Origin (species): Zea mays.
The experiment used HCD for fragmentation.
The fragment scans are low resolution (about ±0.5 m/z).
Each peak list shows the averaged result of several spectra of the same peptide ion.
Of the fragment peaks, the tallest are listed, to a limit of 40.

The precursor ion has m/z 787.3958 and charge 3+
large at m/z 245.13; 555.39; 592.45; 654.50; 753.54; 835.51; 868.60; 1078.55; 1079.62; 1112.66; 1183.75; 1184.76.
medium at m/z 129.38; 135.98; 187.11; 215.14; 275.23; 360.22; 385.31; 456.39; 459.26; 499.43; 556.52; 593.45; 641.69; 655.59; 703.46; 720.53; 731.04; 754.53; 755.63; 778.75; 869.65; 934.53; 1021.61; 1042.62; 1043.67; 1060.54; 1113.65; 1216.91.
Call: RIDAVVVDEDAVGSVDQPGYGAK
Chance of being right: 0.99
Not ruled out: -
PTMs: none
Elemental formula: C101H162N28O37
Explained intensity: 76%
Stretches of unproven order: R1-D3, P18-Y20, G21-K23
Annotated peaks: y3 (275.23), y6 (592.45), y7 (720.53), y8 (835.51), y9 (934.53), y10 (1021.61), y11 (1078.55), b3 (385.31), b4 (456.39), b5 (555.39), b6 (654.50), b7 (753.54), b8 (868.60), b9 2+ (499.43), b10 (1112.66), b11 (1183.75), b20 2+ (1043.67), y7-NH3 (703.46), b5 isotope (556.52), y6 isotope (593.45), b6 isotope (655.59), b7 isotope (754.53), b8 isotope (869.65), y11 isotope (1079.62), b10 isotope (1113.65), b11 isotope (1184.76)